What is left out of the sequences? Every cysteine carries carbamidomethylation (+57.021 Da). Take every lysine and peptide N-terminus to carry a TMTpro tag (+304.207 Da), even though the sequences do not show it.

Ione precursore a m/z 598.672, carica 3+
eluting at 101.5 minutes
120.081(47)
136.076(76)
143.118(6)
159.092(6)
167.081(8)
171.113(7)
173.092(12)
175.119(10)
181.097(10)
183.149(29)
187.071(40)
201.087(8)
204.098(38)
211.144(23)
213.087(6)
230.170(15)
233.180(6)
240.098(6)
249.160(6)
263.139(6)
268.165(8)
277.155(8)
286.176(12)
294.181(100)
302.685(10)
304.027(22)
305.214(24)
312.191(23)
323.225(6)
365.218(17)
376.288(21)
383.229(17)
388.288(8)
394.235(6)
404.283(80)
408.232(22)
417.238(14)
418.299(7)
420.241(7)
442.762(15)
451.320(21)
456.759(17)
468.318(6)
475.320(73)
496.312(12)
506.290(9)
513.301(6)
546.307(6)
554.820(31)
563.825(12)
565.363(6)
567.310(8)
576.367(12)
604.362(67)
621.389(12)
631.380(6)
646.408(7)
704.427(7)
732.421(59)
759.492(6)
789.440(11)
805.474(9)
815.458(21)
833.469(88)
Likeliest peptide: VAEQTPLTALYVAN 85%; else something unlisted 15%
Mods: only the fixed ones | Formula: C75[13C]7H133N17[15N]2O25 | Matched intensity: 68% | Bond coverage: 6 of 13 | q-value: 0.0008 | From protein: Aldehyde dehydrogenase, mitochondrial (Aldh2, P11884) | Protein positions: 212-225 | Taxon: Rattus norvegicus | Termini: one end was not made by the enzyme | Order not shown by the fragments: P6-V12, A13-N14
What each peak is:
  294.18 internal-TPL-H2O
  833.47 b5
  404.28 b1
  136.08 imm Y
  475.32 b2
  604.36 b3
  732.42 b4
  187.07 y2-NH3
  204.10 y2
  183.15 internal-PL-CO
  305.21 cleaved tag
  211.14 internal-PL
  312.19 internal-TPL
  376.29 a1
  815.46 b5-H2O
  383.23 internal-PLTA
  286.18 internal-LTA
  576.37 a3
  496.31 internal-PLTAL
  173.09 internal-TA
  805.47 a5
  268.17 internal-LTA-H2O
  277.16 internal-LY
  201.09 internal-AE
  704.43 a4
  171.11 internal-VA
  249.16 internal-LY-CO
  143.12 internal-VA-CO
  263.14 internal-YV

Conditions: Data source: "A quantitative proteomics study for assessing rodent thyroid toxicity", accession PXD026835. Organism: Rattus norvegicus. Conditions of this sample: strain: Wistar (RjHan:WI), male; material: liver; fraction: 2. Digestion was done with trypsin. Run on Q Exactive HF, fragmented with HCD.